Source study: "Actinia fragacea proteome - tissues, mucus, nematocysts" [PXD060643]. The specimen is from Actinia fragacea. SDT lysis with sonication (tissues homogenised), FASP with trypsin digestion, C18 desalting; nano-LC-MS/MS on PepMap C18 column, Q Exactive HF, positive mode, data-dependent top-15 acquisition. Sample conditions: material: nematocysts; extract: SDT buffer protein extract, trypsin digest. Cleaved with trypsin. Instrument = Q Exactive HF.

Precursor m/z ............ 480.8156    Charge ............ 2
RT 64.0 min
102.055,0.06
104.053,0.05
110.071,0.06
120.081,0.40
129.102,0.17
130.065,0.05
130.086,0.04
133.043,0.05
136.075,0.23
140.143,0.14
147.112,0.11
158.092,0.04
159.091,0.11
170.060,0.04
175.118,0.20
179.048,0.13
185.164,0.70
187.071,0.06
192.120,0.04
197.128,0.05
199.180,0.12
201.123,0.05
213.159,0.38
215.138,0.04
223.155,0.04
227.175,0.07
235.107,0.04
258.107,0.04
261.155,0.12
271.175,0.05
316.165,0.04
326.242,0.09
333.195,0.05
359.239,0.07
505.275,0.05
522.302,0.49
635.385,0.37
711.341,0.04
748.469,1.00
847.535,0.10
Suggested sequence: LVLLYALR (0.99)
Mods: none
Share of listed intensity explained: 67%
Bonds covered: 6 of 7
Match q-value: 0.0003
Protein: Vacuolar protein sorting-associated protein 45 (LOC116301774, A0A6P8IIY3)
Measured neutral mass: 959.617 Da
Residues whose order the peaks leave open: A6-L7
Interpreted peaks:
102.055,0.06 <unknown>
104.053,0.05 <unknown>
110.071,0.06 <unknown>
120.081,0.40 <unknown>
129.102,0.17 <unknown>
130.065,0.05 <unknown>
130.086,0.04 <unknown>
133.043,0.05 <unknown>
136.075,0.23 <imm(Y)>
140.143,0.14 <unknown>
147.112,0.11 <unknown>
158.092,0.04 <y1-NH3>
159.091,0.11 <unknown>
170.060,0.04 <unknown>
175.118,0.20 <y1>
179.048,0.13 <unknown>
185.164,0.70 <a2>
187.071,0.06 <unknown>
192.120,0.04 <unknown>
197.128,0.05 <unknown>
199.180,0.12 <internal LL-CO>
201.123,0.05 <unknown>
213.159,0.38 <b2>
215.138,0.04 <unknown>
223.155,0.04 <unknown>
227.175,0.07 <internal LL>
235.107,0.04 <internal YA>
258.107,0.04 <unknown>
261.155,0.12 <unknown>
271.175,0.05 <y2-NH3>
316.165,0.04 <unknown>
326.242,0.09 <b3>
333.195,0.05 <unknown>
359.239,0.07 <y3>
505.275,0.05 <y4-NH3>
522.302,0.49 <y4>
635.385,0.37 <y5>
711.341,0.04 <unknown>
748.469,1.00 <y6>
847.535,0.10 <y7>